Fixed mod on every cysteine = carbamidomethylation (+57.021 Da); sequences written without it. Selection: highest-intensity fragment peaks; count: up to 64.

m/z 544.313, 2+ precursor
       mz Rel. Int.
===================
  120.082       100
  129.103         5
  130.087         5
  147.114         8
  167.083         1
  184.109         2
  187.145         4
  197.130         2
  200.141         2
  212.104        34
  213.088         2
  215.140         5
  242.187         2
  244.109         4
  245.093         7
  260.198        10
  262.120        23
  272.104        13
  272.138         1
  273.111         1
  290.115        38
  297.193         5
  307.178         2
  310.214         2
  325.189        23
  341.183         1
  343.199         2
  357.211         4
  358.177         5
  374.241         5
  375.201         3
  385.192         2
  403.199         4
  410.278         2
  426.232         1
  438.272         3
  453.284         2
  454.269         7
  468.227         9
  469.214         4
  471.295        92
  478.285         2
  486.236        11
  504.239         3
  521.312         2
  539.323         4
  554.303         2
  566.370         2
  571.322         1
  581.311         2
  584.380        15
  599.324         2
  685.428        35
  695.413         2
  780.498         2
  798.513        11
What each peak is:
147.114 → y_1 +K
260.198 → y_2 +I
374.241 → y_3 +N
471.295 → y_4 +P
584.380 → y_5 +L
685.428 → y_6 +T
798.513 → y_7 +L
290.115 → b_2 +(+27.99)-NF
403.199 → b_3 +L
129.103 → y_1-H2O
130.087 → y_1-NH3
242.187 → y_2-H2O
357.211 → y_3-NH3
453.284 → y_4-H2O
454.269 → y_4-NH3
780.498 → y_7-H2O
272.104 → b_2-H2O
385.192 → b_3-H2O
486.236 → b_4-H2O
599.324 → b_5-H2O
262.120 → a_2
375.201 → a_3
184.109 → int PN-CO
187.145 → int LT-CO
197.130 → int LT-H2O
212.104 → int PN
215.140 → int LT
325.189 → int LPN
438.272 → int LPNI
120.082 → immonium F
Top hit: (+27.99)-NFLTLPNIK
Conf.: probable, 90%
Monoisotopic mass: 1086.6073 Da; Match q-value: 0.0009; Precursor neutral mass: 1086.611 Da

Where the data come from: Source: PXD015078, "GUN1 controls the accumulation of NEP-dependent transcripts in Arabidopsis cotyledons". The biological material was derived from Arabidopsis thaliana. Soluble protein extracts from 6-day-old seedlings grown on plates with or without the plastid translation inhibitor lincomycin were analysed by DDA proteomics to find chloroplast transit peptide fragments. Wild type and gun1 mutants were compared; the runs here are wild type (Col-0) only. Experimental condition: strain: Col-0; genotype: wild type; material: seedlings (cotyledons); treatment: none (no lincomycin); time: 6 days after sowing; extract: soluble protein fraction. Digest: trypsin. Instrument | Q Exactive.